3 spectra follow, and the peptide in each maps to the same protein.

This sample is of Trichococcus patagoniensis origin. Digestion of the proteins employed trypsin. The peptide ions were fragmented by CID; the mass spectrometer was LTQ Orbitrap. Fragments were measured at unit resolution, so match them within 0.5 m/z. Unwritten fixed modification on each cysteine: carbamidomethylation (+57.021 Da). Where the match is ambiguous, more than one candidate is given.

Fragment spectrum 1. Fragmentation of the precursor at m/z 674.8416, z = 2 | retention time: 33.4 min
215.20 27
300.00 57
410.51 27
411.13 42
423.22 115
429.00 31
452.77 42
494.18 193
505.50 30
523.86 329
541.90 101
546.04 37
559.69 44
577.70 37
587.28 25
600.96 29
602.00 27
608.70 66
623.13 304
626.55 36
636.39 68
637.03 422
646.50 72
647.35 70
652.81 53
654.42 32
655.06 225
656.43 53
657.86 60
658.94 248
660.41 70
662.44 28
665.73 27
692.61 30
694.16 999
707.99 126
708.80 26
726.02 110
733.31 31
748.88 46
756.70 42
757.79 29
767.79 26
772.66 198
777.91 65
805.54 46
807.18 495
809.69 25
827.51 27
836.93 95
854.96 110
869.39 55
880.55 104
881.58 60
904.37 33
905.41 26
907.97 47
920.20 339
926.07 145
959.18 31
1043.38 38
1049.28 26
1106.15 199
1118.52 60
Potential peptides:
  EIGELIAEAM[Oxidation]EK (confident)
Fragment matches:
- b3, 300.00
- y3, 423.22
- b4, 429.00
- y4, 494.18
- b5-H2O, 523.86
- b5, 541.90
- y5, 623.13
- b6-H2O, 637.03
- b6, 655.06
- y6, 694.16
- b7-H2O, 707.99
- b7-H2O iso1, 708.80
- b7, 726.02
- y7, 807.18
- b8, 854.96
- y8, 920.20
- b9, 926.07
- y9, 1049.28
- y10, 1106.15

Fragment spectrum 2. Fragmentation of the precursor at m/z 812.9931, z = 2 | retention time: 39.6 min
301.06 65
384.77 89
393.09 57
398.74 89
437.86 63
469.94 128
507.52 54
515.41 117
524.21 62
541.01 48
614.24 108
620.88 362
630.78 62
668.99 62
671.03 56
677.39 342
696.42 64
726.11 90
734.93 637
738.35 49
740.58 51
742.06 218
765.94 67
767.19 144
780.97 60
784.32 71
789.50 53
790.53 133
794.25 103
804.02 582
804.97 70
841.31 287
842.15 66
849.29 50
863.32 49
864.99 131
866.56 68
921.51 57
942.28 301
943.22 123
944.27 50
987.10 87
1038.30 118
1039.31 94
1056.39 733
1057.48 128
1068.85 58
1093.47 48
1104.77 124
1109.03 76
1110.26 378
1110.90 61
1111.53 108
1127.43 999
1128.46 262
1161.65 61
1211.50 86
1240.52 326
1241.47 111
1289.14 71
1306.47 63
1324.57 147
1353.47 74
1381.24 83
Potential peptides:
  GVDILANTVKVTLGPK (confident)
Fragment matches:
- y3, 301.06
- b4, 384.77
- a5, 469.94
- a6, 541.01
- y6, 614.24
- y12^2, 620.88
- y13^2, 677.39
- y14^2, 734.93
- y7, 742.06
- b8-NH3, 767.19
- parent-H2O^2, 804.02
- y8, 841.31
- y8 iso1, 842.15
- y9, 942.28
- y9 iso1, 943.22
- y10-H2O, 1038.30
- y10-H2O iso1, 1039.31
- y10, 1056.39
- y10 iso1, 1057.48
- b11-NH3, 1093.47
- b11, 1110.26
- y11, 1127.43
- y11 iso1, 1128.46
- b12, 1211.50
- y12, 1240.52
- y12 iso1, 1241.47
- b13-H2O, 1306.47
- b13, 1324.57

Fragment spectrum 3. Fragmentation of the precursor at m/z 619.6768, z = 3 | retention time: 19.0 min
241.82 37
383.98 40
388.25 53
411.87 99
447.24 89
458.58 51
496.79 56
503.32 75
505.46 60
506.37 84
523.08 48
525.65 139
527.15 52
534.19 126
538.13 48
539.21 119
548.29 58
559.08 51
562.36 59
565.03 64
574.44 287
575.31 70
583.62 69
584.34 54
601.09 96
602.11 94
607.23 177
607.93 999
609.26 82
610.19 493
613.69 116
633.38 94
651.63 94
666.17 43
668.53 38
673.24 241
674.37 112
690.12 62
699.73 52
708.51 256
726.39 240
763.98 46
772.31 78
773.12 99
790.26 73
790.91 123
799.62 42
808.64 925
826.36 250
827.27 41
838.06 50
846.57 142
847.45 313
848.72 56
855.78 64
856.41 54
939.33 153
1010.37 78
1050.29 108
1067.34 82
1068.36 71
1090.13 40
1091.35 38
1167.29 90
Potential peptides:
  QIAENAGKEGSVVADKIK (confident)
Fragment matches:
- y3, 388.25
- y4, 503.32
- b5-NH3, 539.21
- y5, 574.44
- y5 iso1, 575.31
- b6-H2O, 609.26
- b6-NH3, 610.19
- parent-H2O^3, 613.69
- b13-H2O^2, 633.38
- y13^2, 651.63
- y6, 673.24
- y6 iso1, 674.37
- y14^2, 708.51
- b15-H2O^2, 726.39
- y15^2, 773.12
- y16^2, 808.64

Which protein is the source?
Chaperonin GroEL (groEL, A0A2T5I8C0).

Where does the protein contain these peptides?
GVDILANTVKVTLGPK (18-33), EIGELIAEAMEK (155-166), QIAENAGKEGSVVADKIK (450-467).

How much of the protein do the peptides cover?
46 of 537 residues covered (9%).